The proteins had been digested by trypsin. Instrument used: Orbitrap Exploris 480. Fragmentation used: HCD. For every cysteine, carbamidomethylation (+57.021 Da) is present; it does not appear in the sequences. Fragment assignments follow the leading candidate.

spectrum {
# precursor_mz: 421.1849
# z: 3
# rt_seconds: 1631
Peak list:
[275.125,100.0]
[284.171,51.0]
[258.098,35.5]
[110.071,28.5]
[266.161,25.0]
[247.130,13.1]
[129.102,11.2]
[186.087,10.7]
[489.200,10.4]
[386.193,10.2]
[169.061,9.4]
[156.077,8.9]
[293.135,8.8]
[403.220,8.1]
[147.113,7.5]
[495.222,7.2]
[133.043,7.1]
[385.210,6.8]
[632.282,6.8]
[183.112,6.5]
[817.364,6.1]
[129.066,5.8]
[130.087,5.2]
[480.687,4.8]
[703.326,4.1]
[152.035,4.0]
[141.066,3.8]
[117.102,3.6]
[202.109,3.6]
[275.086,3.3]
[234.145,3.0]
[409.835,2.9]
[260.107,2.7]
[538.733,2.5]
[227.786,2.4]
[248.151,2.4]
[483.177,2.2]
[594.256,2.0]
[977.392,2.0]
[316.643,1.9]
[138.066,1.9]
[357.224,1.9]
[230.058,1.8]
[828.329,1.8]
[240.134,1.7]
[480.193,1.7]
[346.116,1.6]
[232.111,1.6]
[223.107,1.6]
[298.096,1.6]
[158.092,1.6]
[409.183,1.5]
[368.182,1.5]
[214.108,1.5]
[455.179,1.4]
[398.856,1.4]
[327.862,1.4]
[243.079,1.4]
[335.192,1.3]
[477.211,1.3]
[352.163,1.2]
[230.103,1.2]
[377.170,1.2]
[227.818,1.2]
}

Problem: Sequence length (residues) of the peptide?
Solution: Residue count: 11.

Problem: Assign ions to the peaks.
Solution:
147.113: y1 +K
234.145: y2 +S
335.192: y3 +T
495.222: y4 +C
632.282: y5 +H
316.643: y5^2
352.163: y6^2 +A
817.364: y7 +N
409.183: y7^2
977.392: y8 +C
489.200: y8^2
538.733: y9^2 +V
186.087: b2 +GQ
129.102: y1-H2O
130.087: y1-NH3
477.211: y4-H2O
480.193: y8-H2O^2
480.687: y8-NH3^2
594.256: y10-NH3^2
169.061: b2-NH3
455.179: b8-H2O^2
158.092: a2
346.116: int. CNA
483.177: int. CNAH
110.071: imm(H)
133.043: imm(C(cam))

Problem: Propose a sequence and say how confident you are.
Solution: {"GQVCNAHCTSK": 0.99}

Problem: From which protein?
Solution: Optic atrophy 3 protein homolog (Opa3, Q505D7), residues 161 to 171.

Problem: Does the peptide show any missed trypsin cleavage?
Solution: No missed cleavages.

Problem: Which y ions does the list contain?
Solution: y1, y2, y3, y4, y5, y6, y7, y8 and y9.